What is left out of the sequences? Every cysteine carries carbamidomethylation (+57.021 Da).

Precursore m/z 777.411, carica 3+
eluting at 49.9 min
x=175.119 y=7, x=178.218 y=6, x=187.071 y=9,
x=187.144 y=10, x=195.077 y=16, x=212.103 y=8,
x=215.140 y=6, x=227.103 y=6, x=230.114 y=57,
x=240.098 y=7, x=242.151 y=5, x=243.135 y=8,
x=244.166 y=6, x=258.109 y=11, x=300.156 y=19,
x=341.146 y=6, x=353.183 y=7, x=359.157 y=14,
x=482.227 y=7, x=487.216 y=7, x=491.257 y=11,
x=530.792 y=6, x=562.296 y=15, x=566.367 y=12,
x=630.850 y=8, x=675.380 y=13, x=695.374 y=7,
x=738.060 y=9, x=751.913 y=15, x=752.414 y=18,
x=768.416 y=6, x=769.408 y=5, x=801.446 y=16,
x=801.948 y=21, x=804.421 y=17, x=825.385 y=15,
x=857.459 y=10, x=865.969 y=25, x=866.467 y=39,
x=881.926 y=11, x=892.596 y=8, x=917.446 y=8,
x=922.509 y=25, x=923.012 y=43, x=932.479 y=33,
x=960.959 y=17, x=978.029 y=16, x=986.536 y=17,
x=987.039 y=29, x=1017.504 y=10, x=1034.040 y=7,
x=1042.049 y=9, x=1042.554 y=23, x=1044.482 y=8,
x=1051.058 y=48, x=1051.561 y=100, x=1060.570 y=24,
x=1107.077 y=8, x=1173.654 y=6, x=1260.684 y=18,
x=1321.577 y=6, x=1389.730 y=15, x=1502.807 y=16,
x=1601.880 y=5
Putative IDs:
  TQEQLEVLESLKQELATSQR [99%]
Mods: none
Theoretical neutral mass: 2329.2125 Da
Explained intensity: 78%
Cleavages seen: 16 of 19
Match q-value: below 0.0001
Order not fixed by the main ion series: T1-Q2, T17-Q19
Peak labels: 175.119: y(1), 491.257: y(4), 562.296: y(5), 675.380: y(6), 804.421: y(7), 932.479: y(8), 1060.570: y(9), 530.792: y(9)^2+, 1173.654: y(10), 1260.684: y(11), 630.850: y(11)^2+, 1389.730: y(12), 695.374: y(12)^2+, 1502.807: y(13), 751.913: y(13)^2+, 1601.880: y(14), 801.446: y(14)^2+, 865.969: y(15)^2+, 922.509: y(16)^2+, 986.536: y(17)^2+, 1051.058: y(18)^2+, 230.114: b(2), 359.157: b(3), 487.216: b(4), 1042.554: y(9)-H2O, 857.459: y(15)-NH3^2+, 978.029: y(17)-NH3^2+, 1042.049: y(18)-H2O^2+, 212.103: b(2)-H2O, 341.146: b(3)-H2O, 215.140: internal LE-CO, 240.098: internal QE-H2O, 242.151: internal QL, 243.135: internal LE, 258.109: internal QE, 752.414: y(13)^2+ isotope, 801.948: y(14)^2+ isotope, 866.467: y(15)^2+ isotope, 923.012: y(16)^2+ isotope, 987.039: y(17)^2+ isotope, 1051.561: y(18)^2+ isotope

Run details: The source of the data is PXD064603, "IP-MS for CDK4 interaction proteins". The biological material was derived from Homo sapiens. Experimental condition: strain: HEK-293T; material: cells; genotype: Flag-CDK4 overexpression; treatment: anti-Flag immunoprecipitation; time: 48 h after transfection; extract: Flag M2-agarose pull-down, SDS-PAGE. Proteolysis: trypsin. Recorded with HCD fragmentation (instrument: Orbitrap Fusion Lumos).